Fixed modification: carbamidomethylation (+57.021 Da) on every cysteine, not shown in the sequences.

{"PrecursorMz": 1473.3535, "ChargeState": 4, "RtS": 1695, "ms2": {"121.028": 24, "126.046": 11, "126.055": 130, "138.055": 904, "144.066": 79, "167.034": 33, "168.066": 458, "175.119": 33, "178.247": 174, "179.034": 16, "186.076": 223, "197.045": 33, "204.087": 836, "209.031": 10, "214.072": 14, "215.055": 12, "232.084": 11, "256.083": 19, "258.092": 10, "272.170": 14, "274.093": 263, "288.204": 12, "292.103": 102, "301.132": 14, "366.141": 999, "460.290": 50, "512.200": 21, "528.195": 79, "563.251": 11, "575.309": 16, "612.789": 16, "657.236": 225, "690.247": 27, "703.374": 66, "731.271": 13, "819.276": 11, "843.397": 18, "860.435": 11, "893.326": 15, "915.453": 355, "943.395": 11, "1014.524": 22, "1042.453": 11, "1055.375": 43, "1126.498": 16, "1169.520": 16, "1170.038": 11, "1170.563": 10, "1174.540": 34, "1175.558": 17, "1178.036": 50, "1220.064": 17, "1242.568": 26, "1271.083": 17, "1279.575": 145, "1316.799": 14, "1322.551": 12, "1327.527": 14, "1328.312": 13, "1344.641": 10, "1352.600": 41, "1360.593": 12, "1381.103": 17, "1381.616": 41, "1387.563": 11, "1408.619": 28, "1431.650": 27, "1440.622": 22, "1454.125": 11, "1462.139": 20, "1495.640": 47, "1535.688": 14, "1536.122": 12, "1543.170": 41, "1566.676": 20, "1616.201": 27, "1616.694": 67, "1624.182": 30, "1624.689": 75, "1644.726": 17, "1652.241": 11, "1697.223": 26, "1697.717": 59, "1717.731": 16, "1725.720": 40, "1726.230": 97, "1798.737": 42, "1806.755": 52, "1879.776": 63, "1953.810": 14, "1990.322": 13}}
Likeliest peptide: GLTFQQNASSM[+15.9949]CVPDQDTAIR with an N-glycan of about 3535 Da, composition not settled
Estimated confidence: high
Precursor neutral mass: 5889.385 Da
Annotated peaks:
175.119,y1
288.204,y2
460.290,y4
575.309,y5
703.374,y6
915.453,y8
1014.524,y9
1174.540,y10
1408.619,y12
1495.640,y13
1566.676,y14
1042.453,y18²⁺
860.435,b8
1440.622,b13
1431.650,y13-CH4SO
843.397,b8-NH3
138.055,HexNAc fragment
144.066,HexNAc fragment
168.066,HexNAc-2H2O
186.076,HexNAc-H2O
204.087,HexNAc
274.093,NeuAc-H2O
292.103,NeuAc
366.141,HexHexNAc
512.200,HexHexNAcFuc
528.195,Hex2HexNAc
657.236,HexHexNAcNeuAc
1178.036,Y0²⁺
1279.575,Y1²⁺
1352.600,Y1+Fuc²⁺
1381.103,Y2²⁺
1454.125,Y2+Fuc²⁺
1462.139,Y3²⁺
1543.170,Y4²⁺
1624.182,Y5²⁺
1381.616,Y2²⁺ isotope
1624.689,Y5²⁺ isotope

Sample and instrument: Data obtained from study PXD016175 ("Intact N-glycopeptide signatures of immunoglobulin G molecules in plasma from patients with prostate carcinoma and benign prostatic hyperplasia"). Organism of origin: Homo sapiens. Conditions of this sample: material: blood plasma, purified IgG; clinical group: benign prostatic hyperplasia; extract: HILIC N-glycopeptide enrichment. Peptides were generated by digestion with trypsin. The peptide ions were fragmented by HCD; the mass spectrometer was Orbitrap Fusion Lumos.